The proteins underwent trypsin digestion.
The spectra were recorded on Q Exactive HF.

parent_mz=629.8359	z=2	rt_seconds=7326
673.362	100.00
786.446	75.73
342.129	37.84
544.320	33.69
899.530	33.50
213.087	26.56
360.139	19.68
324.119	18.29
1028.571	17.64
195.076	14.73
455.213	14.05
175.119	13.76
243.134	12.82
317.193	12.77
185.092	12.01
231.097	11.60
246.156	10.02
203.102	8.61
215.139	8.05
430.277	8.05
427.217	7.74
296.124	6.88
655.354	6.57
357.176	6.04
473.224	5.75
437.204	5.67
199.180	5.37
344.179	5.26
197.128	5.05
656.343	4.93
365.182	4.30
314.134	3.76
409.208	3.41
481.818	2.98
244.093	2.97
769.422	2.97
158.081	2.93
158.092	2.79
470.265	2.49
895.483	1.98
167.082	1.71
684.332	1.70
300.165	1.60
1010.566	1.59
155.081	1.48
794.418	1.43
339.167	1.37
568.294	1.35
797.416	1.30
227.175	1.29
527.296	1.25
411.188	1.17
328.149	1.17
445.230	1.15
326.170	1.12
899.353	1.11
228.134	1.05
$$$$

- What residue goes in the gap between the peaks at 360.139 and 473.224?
  gap=113.085; residue=leucine or isoleucine (L/I); residue mass=113.084

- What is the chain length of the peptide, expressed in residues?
  Residues: 11.

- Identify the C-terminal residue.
  Arginine, written R.

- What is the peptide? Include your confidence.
  ETELIENLAAR - 99%

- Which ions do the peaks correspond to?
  {"y6": 673.36, "y7": 786.45, "b3-H2O": 342.13, "y5": 544.32, "y8": 899.53, "b2-H2O": 213.09, "b3": 360.14, "y9": 1028.57, "b4-H2O": 455.21, "y1": 175.12, "EL internal": 243.13, "y3": 317.19, "b2": 231.10, "y2": 246.16, "a2": 203.10, "EL-CO internal": 215.14, "y4": 430.28, "y6-H2O": 655.35, "IEN internal": 357.18, "b4": 473.22, "LI-CO internal": 199.18, "TEL internal": 344.18, "EN internal": 244.09, "y7-NH3": 769.42, "y1-NH3": 158.09, "y3-NH3": 300.17, "y9-H2O": 1010.57, "IEN-H2O internal": 339.17, "b5-H2O": 568.29, "LI internal": 227.18, "y5-NH3": 527.30, "a4": 445.23, "TEL-H2O internal": 326.17, "NL internal": 228.13}

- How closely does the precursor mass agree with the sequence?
  With a calculated m/z of 629.8355, the error comes to +0.6 ppm.

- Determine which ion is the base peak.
  m/z: 673.362 | Ion: y6 | Description: the last 6 residues (ENLAAR), charge 1+